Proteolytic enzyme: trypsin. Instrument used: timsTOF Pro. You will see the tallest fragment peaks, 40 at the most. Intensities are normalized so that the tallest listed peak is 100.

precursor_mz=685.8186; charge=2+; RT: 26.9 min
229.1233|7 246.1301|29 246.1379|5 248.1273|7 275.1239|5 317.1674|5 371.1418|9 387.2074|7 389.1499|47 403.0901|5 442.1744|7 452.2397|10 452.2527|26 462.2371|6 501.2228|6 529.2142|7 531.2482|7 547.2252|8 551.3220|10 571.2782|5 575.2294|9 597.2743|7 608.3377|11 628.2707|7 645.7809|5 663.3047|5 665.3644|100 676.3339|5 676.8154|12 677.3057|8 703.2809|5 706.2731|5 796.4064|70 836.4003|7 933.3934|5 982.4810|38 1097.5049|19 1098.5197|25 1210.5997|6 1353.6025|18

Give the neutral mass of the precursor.
(m/z − 1.00728) × 2 = 1369.623 Da.

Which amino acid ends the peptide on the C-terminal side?
Residue: lysine (K).

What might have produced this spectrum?
  C[+57.0215]IDWMGGVGFTK: 99%

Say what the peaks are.
452.2527: y4, 551.3220: y5, 608.3377: y6, 665.3644: y7, 796.4064: y8, 982.4810: y9, 1097.5049: y10, 1210.5997: y11, 389.1499: b3, 575.2294: b4, 706.2731: b5, 371.1418: b3-H2O, 246.1301: a2, 676.8154: parent-H2O^2+, 677.3057: parent-NH3^2+